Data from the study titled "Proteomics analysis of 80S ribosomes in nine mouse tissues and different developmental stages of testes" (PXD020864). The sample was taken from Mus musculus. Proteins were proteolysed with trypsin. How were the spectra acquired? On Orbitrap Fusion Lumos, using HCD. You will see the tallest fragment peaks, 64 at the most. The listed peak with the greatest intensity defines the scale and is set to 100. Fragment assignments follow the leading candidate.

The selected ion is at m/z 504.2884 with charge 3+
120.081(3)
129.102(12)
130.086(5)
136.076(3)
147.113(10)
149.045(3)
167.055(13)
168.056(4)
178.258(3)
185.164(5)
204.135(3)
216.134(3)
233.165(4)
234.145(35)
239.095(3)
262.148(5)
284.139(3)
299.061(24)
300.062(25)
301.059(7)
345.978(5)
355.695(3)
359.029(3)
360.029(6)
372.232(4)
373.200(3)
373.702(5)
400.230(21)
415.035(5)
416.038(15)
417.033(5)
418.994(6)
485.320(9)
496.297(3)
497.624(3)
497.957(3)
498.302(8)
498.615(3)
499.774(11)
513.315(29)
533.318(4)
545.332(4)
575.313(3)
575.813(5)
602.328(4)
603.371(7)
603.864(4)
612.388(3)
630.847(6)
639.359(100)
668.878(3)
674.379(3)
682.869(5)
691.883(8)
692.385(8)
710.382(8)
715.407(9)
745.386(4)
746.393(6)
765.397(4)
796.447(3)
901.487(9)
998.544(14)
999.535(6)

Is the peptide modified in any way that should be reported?
Negative.

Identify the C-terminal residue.
Lysine [K].

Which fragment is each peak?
{"147.113": "y1", "234.145": "y2", "602.328": "y5", "715.407": "y6", "901.487": "y7", "998.544": "y8", "499.774": "y8 2+", "400.230": "b4", "513.315": "b5", "796.447": "b7", "533.318": "b9 2+", "639.359": "b11 2+", "682.869": "b12 2+", "129.102": "y1-H2O", "130.086": "y1-NH3", "216.134": "y2-H2O", "668.878": "y12-H2O 2+", "284.139": "b3-NH3", "630.847": "b11-NH3 2+", "372.232": "a4", "485.320": "a5", "498.615": "precursor-NH3 3+"}

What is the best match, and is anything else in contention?
RSGVLPWLRPDSK
P(correct): 99%

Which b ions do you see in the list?
b4, b5, b7, b9, b11 and b12.